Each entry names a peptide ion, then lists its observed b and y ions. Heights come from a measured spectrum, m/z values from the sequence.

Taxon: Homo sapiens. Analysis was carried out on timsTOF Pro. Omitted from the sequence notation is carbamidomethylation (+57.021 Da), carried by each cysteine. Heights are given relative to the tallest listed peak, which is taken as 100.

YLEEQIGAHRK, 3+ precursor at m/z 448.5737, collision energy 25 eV
277.155 77 b2
303.214 65 y2
341.211 64 y6++
405.241 94 y7++
440.273 52 y3
469.762 78 y8++
511.310 48 y4
521.254 61 b9++
534.283 55 y9++
535.240 8 b4
568.331 100 y5
590.825 63 y10++
663.298 60 b5
681.415 42 y6
809.474 86 y7
938.517 62 y8

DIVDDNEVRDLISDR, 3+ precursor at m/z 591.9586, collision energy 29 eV
229.118 25 b2
328.187 22 b3
437.741 40 y7++
443.214 39 b4
490.262 45 y4
551.796 54 y9++
558.241 44 b5
603.346 30 y5
608.818 72 y10++
666.331 40 y11++
718.373 24 y6
723.845 46 y12++
773.379 100 y13++
801.326 4 b7

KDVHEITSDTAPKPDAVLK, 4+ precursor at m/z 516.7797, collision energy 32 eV
260.197 100 y2
343.198 26 b3
359.265 31 y3
412.219 44 b7++
430.302 38 y4
469.787 46 y9++
480.257 43 b4
545.329 25 y5
609.299 58 b5
621.340 42 y12++
642.382 50 y6
722.383 32 b6
823.431 15 b7
867.530 34 y8
910.463 35 b8
938.567 5 y9
1025.490 20 b9
1241.674 15 y12

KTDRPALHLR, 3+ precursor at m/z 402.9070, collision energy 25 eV
251.143 66 b4++
489.286 89 y8++
538.346 42 y4
539.809 100 y9++
609.383 74 y5
706.436 32 y6